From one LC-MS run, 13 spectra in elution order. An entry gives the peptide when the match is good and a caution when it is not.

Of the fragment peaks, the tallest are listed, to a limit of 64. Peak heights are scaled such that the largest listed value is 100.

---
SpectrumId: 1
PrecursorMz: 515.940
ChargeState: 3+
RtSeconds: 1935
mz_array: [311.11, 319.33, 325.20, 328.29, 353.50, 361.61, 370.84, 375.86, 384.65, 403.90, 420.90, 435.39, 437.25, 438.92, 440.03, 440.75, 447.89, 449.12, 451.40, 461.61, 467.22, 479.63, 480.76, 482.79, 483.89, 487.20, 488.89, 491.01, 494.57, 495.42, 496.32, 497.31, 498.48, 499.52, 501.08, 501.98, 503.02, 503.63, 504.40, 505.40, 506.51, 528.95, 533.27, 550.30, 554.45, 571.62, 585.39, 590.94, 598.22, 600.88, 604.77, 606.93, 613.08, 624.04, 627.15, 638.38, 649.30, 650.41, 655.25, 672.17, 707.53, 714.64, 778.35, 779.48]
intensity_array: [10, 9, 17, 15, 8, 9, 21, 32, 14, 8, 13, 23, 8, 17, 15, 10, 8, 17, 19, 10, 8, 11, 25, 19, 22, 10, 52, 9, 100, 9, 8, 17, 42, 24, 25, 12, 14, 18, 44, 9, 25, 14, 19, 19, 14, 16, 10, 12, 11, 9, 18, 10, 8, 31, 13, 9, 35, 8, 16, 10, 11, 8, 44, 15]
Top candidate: [+57.0215]-RKPDTIEVQQM[+15.9949]K - about even, 40%; alternatively RK[+57.0215]PDTIEVQQM[+15.9949]K - less likely, 10%; alternatively RKPD[+57.0215]TIEVQQM[+15.9949]K - less likely, 5%
Labelled peaks (top candidate): 778.35 y6 | 498.48 b8(2+) | 649.30 y5 | 375.86 b9(3+) or b6-H2O(2+) | 550.30 y4 | 325.20 b2-NH3 or y5(2+) | 655.25 b5 | 779.48 y6+i | 384.65 b6(2+) | 650.41 y5+i | 437.25 y7-H2O(2+)

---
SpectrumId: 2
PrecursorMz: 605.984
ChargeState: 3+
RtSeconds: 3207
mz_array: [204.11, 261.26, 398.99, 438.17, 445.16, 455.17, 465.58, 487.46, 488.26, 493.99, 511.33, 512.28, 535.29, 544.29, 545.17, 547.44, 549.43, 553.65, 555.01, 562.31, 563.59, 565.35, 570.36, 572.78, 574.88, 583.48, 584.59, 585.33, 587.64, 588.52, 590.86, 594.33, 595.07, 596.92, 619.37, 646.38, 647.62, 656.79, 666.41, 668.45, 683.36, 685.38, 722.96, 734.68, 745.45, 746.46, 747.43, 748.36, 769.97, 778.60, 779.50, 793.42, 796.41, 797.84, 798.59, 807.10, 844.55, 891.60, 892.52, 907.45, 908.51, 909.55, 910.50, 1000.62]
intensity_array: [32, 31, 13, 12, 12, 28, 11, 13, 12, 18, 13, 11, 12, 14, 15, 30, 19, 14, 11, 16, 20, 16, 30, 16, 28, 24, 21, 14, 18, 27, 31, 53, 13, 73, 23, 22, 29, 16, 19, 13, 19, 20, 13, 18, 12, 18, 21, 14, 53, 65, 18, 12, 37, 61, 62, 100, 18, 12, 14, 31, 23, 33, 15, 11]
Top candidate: QGIREVILC[+57.0215]K[+57.0215]DQDGK - about even, 60%; alternatively QGIREVILC[+57.0215]KDQD[+57.0215]GK - less likely, 5%; alternatively QGIREVILC[+57.0215]KD[+57.0215]QDGK - less likely, 5%
Labelled peaks (top candidate): 807.10 b13(2+) | 796.41 b7 | 909.55 b8 | 204.11 y2 | 907.45 y7 | 455.17 b4 or b8(2+) | 908.51 y7+i | 747.43 y6 | 563.59 y14(3+) | 685.38 b11(2+) | 683.36 b6 | 666.41 b6-NH3 | 844.55 y14(2+) | 562.31 y5 | 910.50 b8+i | 545.17 y5-NH3 | 544.29 y5-H2O or y13(3+) | 398.99 b7(2+) | 535.29 b9(2+)

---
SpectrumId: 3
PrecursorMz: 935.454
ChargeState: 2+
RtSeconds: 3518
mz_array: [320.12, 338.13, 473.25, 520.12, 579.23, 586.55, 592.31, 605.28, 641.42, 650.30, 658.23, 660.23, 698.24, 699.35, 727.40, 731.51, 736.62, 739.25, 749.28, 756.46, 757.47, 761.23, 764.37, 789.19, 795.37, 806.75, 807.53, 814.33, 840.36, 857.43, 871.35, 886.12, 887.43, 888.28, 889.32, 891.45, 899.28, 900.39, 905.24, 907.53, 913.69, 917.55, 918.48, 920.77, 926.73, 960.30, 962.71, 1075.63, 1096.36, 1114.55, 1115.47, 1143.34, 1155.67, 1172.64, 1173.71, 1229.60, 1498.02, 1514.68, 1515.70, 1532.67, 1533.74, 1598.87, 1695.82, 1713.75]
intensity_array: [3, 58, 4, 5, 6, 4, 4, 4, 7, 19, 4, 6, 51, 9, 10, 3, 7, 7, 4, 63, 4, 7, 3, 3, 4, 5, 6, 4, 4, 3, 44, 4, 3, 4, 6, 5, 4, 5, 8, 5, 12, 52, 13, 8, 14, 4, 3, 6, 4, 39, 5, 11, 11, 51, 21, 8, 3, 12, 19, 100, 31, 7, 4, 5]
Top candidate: RDLAK[+57.0215]DITSDTSGDYR - more likely than not, 65%
Labelled peaks: 1532.67 b14 | 756.46 b6 | 338.13 y2 | 698.24 y6 | 1172.64 b10 | 1114.55 y10 | 1533.74 b14+i | 1173.71 b10+i | 1515.70 b14-NH3 | 926.73 prec-H2O(2+) | 1514.68 b14-H2O | 1155.67 b10-NH3 | 699.35 y6+i | 1229.60 y11 | 1598.87 y14 | 641.42 b5 | 579.23 y5-H2O | 1115.47 y10+i | 900.39 y8 | 1713.75 y15 | 757.47 b6+i | 795.37 y7-H2O | 857.43 y15(2+) | 320.12 y2-H2O

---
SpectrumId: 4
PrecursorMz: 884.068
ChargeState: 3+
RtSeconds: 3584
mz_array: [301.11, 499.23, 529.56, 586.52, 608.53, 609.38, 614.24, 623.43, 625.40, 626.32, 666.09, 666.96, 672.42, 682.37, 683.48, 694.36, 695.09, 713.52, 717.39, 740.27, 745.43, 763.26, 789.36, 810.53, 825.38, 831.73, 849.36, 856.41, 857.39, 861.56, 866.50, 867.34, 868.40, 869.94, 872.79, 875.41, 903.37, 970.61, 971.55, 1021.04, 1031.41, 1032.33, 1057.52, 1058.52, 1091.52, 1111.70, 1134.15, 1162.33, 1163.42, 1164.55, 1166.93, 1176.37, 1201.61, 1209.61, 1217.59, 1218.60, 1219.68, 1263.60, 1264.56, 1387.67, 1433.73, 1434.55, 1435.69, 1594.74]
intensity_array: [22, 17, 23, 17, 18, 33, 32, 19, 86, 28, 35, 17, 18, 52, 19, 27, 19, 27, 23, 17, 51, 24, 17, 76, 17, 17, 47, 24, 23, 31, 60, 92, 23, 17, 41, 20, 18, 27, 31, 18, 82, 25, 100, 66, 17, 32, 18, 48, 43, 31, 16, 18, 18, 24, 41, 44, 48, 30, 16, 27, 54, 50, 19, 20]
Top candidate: GAVRDDC[+57.0215]EQMTGLC[+57.0215]SC[+57.0215]K[+57.0215]PGVAGPK - about even, 55%; alternatively GAVRDDC[+57.0215]EQMTGLC[+57.0215]SC[+57.0215]KPGVAGPK[+57.0215] - less likely, 10%
Labelled peaks (top candidate): 1057.52 y10 | 625.40 y7 | 1031.41 b9 | 810.53 y8 | 1058.52 y10+i | 1433.73 b13 | 1434.55 b13+i | 1162.33 b10 | 1163.42 b10+i | 1217.59 y11 | 666.09 y12(2+) | 609.38 y11(2+) | 614.24 b6 | 1263.60 b11 | 626.32 y7+i | 694.36 y13(2+) | 1387.67 y13 | 970.61 y9 | 1032.33 b9+i | 717.39 b13(2+) | 529.56 y10(2+) | 301.11 y3 | 875.41 a8 | 1134.15 y20(2+) | 903.37 b8 | 499.23 b5 | 1264.56 b11+i

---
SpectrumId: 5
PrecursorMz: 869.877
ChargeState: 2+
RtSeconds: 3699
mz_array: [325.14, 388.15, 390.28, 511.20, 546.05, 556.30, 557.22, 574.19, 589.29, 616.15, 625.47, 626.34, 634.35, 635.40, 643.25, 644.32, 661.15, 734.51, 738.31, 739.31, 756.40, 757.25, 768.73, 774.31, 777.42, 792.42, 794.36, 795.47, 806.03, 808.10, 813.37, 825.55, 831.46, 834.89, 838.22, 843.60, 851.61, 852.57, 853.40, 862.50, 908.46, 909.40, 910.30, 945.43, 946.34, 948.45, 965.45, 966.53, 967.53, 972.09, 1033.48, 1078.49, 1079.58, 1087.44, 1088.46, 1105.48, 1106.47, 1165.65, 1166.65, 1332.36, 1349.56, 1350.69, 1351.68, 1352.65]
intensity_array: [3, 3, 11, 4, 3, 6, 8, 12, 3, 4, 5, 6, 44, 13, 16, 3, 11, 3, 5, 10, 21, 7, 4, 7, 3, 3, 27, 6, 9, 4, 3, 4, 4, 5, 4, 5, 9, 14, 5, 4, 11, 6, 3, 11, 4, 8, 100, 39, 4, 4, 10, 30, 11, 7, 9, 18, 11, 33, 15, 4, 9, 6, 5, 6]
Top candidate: [+57.0215]-AGSDGESIGNC[+57.0215]PFSQR - less likely, 30%; alternatively AGSD[+57.0215]GESIGNC[+57.0215]PFSQR - less likely, 20%; alternatively AGSDGE[+57.0215]SIGNC[+57.0215]PFSQR - less likely, 15%
Labelled peaks (top candidate): 965.45 y8 | 634.35 y5 | 966.53 y8+i | 1165.65 y10 | 1078.49 y9 | 794.36 y6 | 756.40 b8-H2O | 1105.48 b11 | 643.25 b7-H2O | 1166.65 y10+i | 635.40 y5+i | 574.19 b6 | 1079.58 y9+i | 390.28 y3 | 908.46 y7 | 661.15 b7 | 945.43 b10 | 1106.47 b11+i | 1088.46 b11-NH3 | 1349.56 b13 | 806.03 y15(2+) | 948.45 y8-NH3 | 557.22 b6-NH3 | 757.25 b8-H2O+i | 774.31 b8 | 1087.44 b11-H2O | 909.40 y7+i | 1350.69 b13+i | 556.30 b6-H2O | 795.47 y6+i | 831.46 b9 | 946.34 b10+i | 388.15 b4 | 813.37 b9-H2O | 644.32 b7-H2O+i

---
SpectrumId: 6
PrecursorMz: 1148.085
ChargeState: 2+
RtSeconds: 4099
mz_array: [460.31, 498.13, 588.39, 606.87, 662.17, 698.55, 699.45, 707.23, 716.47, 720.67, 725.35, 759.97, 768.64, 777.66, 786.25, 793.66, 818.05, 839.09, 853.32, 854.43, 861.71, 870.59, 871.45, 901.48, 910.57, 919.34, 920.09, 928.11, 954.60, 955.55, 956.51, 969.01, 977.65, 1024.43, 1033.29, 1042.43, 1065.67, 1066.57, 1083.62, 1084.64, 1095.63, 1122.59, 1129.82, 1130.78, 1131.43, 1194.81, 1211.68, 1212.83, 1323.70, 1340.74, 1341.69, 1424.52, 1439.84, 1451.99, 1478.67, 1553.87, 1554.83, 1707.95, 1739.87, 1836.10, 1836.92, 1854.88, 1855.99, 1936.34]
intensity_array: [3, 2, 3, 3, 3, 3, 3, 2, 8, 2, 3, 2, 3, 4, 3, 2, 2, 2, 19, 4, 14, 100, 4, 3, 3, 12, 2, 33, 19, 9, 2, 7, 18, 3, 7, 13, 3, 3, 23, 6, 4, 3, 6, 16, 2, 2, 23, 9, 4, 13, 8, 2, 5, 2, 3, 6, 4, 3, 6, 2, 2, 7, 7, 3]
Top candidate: LVEVN[+0.9840]GENVEKETHQQVVSR - almost certain, 99%
Modifications: deamidation on N5 | Monoisotopic mass: 2294.1503 Da | Bond coverage: 13 of 19
Labelled peaks: 870.59 y15(2+) | 928.11 y16(2+) | 1211.68 y10 | 1083.62 y9 | 954.60 y8 | 977.65 y17(2+) | 861.71 y15-H2O(2+) | 1042.43 y18(2+) | 1340.74 y11 | 1212.83 y10+i | 955.55 b9 | 1341.69 b12 | 716.47 y6 | 1854.88 y16 | 1855.99 y16+i | 1739.87 y15 | 1553.87 y13 | 1439.84 y12 | 1554.83 y13+i | 777.66 y13(2+) | 588.39 y5 | 698.55 y6-H2O | 460.31 y4 | 1707.95 b15 | 1065.67 y9-H2O | 725.35 b7-NH3 | 956.51 b9+i | 720.67 y12(2+)

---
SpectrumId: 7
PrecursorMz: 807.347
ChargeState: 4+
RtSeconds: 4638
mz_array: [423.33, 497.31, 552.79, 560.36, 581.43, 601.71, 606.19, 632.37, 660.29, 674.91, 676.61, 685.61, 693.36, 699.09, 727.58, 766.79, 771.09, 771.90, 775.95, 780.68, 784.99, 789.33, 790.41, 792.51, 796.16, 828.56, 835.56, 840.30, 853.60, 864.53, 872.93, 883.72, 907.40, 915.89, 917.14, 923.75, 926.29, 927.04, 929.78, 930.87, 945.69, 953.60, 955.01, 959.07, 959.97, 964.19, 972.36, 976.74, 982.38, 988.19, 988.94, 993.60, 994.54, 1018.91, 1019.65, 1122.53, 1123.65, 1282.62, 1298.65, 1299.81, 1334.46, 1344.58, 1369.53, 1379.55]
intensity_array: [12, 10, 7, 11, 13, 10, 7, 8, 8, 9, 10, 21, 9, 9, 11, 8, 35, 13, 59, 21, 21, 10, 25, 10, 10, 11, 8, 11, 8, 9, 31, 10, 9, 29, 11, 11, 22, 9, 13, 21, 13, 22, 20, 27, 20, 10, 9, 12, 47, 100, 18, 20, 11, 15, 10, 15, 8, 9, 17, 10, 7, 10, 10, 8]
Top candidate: [+57.0215]-AHSVEEC[+57.0215]RC[+57.0215]PIGYAGLSC[+57.0215]ESC[+57.0215]DAHFTR - about even, 45%; alternatively AH[+57.0215]SVEEC[+57.0215]RC[+57.0215]PIGYAGLSC[+57.0215]ESC[+57.0215]DAHFTR - less likely, 15%; alternatively AHSVE[+57.0215]EC[+57.0215]RC[+57.0215]PIGYAGLSC[+57.0215]ESC[+57.0215]DAHFTR - less likely, 5%
Labelled peaks (top candidate): 988.19 y25(3+) | 872.93 b15(2+) | 915.89 y16(2+) | 959.07 y24(3+) | 685.61 y11(2+) | 993.60 y8 | 1298.65 b22(2+) | 1122.53 y9 | 929.78 b16(2+) | 581.43 b5 | 423.33 y3 | 994.54 y8+i | 727.58 b12(2+) | 560.36 y4 | 1369.53 y11 | 699.09 b11(2+) | 1282.62 y10 | 1123.65 y9+i | 1334.46 b23(2+) | 552.79 y9-H2O(2+)

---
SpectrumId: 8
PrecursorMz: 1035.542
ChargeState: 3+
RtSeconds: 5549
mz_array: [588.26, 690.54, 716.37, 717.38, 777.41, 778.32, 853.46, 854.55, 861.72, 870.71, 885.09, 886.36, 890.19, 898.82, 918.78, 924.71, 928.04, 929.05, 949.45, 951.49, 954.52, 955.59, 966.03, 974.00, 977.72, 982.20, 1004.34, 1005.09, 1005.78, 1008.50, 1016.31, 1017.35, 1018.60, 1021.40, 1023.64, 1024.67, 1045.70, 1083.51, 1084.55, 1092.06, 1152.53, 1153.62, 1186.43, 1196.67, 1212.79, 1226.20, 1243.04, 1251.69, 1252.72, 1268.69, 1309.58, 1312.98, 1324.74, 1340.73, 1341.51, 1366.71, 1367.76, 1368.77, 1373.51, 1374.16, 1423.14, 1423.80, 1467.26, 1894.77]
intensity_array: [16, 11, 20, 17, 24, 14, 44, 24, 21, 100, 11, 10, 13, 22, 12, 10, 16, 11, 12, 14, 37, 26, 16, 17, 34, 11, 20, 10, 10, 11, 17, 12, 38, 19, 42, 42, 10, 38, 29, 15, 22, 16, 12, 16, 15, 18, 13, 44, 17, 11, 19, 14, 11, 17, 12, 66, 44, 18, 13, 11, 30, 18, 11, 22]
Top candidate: unassigned

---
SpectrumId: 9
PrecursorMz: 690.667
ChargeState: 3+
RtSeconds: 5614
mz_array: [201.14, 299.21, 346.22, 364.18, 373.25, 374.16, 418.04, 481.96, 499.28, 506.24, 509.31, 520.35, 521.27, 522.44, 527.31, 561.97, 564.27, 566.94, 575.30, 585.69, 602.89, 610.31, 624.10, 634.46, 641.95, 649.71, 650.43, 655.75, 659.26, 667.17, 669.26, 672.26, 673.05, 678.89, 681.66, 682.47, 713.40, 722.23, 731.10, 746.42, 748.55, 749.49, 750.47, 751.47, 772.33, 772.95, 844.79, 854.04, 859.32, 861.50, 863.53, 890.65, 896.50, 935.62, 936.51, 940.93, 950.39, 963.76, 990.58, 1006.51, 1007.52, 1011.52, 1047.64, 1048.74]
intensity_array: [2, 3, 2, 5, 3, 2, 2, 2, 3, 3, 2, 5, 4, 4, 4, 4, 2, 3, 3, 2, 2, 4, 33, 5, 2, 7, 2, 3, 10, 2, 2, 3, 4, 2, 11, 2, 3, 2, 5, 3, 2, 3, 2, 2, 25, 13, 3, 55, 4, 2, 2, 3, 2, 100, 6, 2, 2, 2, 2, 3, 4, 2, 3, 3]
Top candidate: SLYYYIQQDTKGD[+57.0215]YQK - less likely, 20%; alternatively SLYYYIQQDTK[+57.0215]GDYQK - less likely, 10%
Labelled peaks (top candidate): 935.62 y14(2+) | 854.04 y13(2+) | 624.10 y14(3+) | 772.33 y12(2+) | 681.66 y11-H2O(2+) | 364.18 b3 | 634.46 y10(2+) | 731.10 b12(2+) | 610.31 y4 | 527.31 b4 | 506.24 y8(2+) | 201.14 b2 | 346.22 b3-H2O | 1011.52 y8 | 896.50 y7

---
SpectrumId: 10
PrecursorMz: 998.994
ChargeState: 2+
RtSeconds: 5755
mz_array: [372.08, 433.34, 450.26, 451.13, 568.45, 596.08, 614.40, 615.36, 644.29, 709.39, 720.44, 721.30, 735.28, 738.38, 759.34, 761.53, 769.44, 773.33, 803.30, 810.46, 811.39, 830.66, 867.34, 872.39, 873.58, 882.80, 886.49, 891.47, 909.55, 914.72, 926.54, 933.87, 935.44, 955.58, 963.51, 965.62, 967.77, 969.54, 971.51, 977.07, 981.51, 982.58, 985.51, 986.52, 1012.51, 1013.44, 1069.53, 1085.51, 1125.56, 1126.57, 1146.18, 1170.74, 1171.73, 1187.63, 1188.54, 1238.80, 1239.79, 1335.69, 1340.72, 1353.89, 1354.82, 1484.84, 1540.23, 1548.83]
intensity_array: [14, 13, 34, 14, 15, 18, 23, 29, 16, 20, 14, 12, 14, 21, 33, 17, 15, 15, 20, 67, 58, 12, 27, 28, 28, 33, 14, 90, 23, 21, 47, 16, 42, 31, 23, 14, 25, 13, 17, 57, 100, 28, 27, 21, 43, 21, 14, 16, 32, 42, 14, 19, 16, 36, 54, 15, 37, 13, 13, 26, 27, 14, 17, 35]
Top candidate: TDLEK[+57.0215]DIISDTSGDFRK - less likely, 35%; alternatively [+57.0215]-TDLEKDIISDTSGDFRK - less likely, 25%; alternatively TD[+57.0215]LEKDIISDTSGDFRK - less likely, 5%; alternatively TDLE[+57.0215]KDIISDTSGDFRK - less likely, 5%
Labelled peaks (top candidate): 810.46 y7 | 1012.51 y9 | 1187.63 b10 | 450.26 y3 | 759.34 b6 | 1125.56 y10 | 872.39 b7 | 985.51 b8 | 1013.44 y9+i | 986.52 b8+i | 709.39 y6 | 644.29 b5 | 433.34 y3-NH3 | 1335.69 y12-H2O

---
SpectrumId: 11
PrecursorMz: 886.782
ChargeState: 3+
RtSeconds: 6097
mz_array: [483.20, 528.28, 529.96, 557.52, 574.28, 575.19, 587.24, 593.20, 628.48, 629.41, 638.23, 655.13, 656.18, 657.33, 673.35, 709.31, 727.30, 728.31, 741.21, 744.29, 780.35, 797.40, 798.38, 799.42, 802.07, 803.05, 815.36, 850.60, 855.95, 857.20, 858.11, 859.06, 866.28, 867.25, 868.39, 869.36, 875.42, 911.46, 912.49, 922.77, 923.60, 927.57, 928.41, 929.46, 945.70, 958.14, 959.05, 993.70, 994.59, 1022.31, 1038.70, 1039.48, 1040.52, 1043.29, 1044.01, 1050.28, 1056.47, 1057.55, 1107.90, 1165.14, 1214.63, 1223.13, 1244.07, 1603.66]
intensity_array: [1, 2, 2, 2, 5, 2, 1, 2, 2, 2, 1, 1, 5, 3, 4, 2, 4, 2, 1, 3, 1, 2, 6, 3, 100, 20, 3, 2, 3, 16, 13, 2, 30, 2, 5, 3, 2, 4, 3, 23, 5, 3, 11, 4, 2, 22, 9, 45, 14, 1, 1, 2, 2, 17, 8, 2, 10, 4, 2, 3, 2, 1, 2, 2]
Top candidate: [+57.0215]-GTDNEVAALQPPVVQLHEGNPYPR - less likely, 20%; alternatively GTD[+57.0215]NEVAALQPPVVQLHEGNPYPR - less likely, 10%
Labelled peaks (top candidate): 802.07 y14(2+) | 993.70 y18(2+) | 866.28 y15(2+) | 922.77 y16(2+) | 958.14 y17(2+) | 1043.29 y19(2+) | 857.20 y15-H2O(2+) | 928.41 b9 | 1056.47 b10 | 798.38 b8-NH3 | 574.28 b5 | 656.18 b6-NH3 | 1057.55 b10+i | 911.46 b9-NH3 | 929.46 b9+i | 727.30 b7-NH3 | 673.35 b6 | 744.29 b7 | 799.42 b8-NH3+i | 1039.48 b10-NH3 | 1107.90 y20(2+) | 728.31 b7-NH3+i | 1040.52 b10-NH3+i | 575.19 b5+i

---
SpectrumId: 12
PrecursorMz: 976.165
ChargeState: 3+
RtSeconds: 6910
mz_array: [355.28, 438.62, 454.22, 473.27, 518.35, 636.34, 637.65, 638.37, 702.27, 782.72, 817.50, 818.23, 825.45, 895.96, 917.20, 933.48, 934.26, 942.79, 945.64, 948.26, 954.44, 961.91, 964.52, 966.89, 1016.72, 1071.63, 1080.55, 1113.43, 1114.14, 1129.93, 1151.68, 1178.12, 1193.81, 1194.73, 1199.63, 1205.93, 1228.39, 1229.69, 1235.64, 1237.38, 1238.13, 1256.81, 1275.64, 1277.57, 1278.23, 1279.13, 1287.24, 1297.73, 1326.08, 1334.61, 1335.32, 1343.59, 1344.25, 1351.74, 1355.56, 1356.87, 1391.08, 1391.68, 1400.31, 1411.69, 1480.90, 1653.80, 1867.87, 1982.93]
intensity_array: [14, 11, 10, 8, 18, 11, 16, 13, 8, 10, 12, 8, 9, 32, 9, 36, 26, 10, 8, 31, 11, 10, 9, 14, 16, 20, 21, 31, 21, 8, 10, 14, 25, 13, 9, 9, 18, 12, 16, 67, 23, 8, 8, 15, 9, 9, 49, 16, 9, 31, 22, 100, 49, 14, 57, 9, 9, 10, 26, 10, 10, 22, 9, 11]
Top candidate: [+57.0215]-AILVSLLQANRDEGDDVDKDLAGQDAK - more likely than not, 70%
Labelled peaks: 1343.59 y25(2+) | 1237.38 y23(2+) | 1355.56 b25(2+) | 933.48 y26(3+) or b17(2+) | 895.96 y25(3+) | 1113.43 b20(2+) | 1193.81 y22(2+) | 1080.55 y20(2+) or b10 | 1071.63 y20-H2O(2+) | 518.35 y5 | 1228.39 y23-H2O(2+) | 1297.73 b24(2+) | 1016.72 y19(2+) | 1351.74 b12 | 355.28 b3 | 966.89 b9 | 817.50 y8 | 636.34 b6-H2O | 1480.90 b13 | 454.22 b4 | 825.45 y23(3+) | 1391.08 b26(2+) or y26-H2O(2+) | 473.27 y9(2+) | 818.23 b15-H2O(2+) | 945.64 y9 | 702.27 y7 | 1256.81 y12-H2O

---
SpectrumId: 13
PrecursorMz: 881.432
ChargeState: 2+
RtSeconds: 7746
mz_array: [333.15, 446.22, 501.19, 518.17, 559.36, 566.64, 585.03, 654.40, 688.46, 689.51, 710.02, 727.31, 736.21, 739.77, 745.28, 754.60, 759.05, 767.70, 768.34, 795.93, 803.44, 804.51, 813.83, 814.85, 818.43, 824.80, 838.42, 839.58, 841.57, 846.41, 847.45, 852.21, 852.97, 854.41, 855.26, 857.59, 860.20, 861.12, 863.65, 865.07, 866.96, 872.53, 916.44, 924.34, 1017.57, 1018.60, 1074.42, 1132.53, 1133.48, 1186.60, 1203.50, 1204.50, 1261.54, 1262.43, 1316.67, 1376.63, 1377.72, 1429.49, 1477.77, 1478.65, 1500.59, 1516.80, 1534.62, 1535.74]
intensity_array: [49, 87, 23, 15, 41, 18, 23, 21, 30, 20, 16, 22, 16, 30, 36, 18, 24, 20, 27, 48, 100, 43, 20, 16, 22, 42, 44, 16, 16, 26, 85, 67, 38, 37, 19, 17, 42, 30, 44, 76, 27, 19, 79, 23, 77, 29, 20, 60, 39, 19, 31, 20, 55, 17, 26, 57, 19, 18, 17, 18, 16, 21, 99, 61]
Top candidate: [+57.0215]-GLGTDEDTLDEILASR - about even, 55%
Labelled peaks: 803.44 y7 | 1534.62 y14 | 446.22 y4 | 916.44 y8 | 1017.57 y9 | 1535.74 y14+i | 1132.53 y10 | 1376.63 y12 | 1261.54 y11 | 333.15 y3 | 804.51 y7+i | 559.36 y5 | 1133.48 y10+i | 745.28 b7 | 1203.50 b11 | 688.46 y6 | 1018.60 y9+i | 768.34 y14(2+) | 846.41 b8 | 1316.67 b12 | 501.19 b5 | 727.31 b7-H2O | 1074.42 b10 | 1204.50 b11+i | 872.53 prec-H2O(2+) | 1377.72 y12+i | 1478.65 y13+i | 1477.77 y13 | 1262.43 y11+i | 1500.59 b14

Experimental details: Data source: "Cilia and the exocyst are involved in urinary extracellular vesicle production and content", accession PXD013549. Taxon: Canis lupus familiaris. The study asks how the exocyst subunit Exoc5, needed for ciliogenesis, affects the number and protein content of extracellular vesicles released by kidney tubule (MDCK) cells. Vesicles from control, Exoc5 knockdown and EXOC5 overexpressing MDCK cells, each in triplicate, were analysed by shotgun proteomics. Sample details: strain: MDCK; material: extracellular vesicles from conditioned medium; medium: MEM with 5% exosome-depleted FBS; extract: ultracentrifugation pellet, tryptic digest. Enzyme used for proteolysis: trypsin. Data were collected on LTQ Orbitrap Elite. Fragment tolerance: 0.5 m/z.